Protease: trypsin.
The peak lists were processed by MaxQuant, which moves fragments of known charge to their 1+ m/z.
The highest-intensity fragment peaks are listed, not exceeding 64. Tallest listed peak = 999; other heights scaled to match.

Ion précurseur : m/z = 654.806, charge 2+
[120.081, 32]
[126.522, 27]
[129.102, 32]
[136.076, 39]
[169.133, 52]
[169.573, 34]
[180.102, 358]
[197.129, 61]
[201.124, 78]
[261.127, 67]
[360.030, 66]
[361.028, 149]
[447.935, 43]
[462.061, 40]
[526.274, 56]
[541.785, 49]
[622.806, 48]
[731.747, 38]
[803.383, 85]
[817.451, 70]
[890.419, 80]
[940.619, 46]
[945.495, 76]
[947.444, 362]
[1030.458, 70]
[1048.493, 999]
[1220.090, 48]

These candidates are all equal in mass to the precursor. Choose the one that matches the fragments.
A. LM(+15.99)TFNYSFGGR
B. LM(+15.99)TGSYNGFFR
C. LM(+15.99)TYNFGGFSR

B, peptide LM(+15.99)TGSYNGFFR.

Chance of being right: 0.99
Identified fragments: 526.274: y4+; 803.383: y6+; 890.419: y7+; 947.444: y8+; 1048.493: y9+; 261.127: b2+; 1030.458: y9-H2O+; 197.129: b2-CH4SO+; 622.806: p-CH4SO++; 120.081: F immonium; 136.076: Y immonium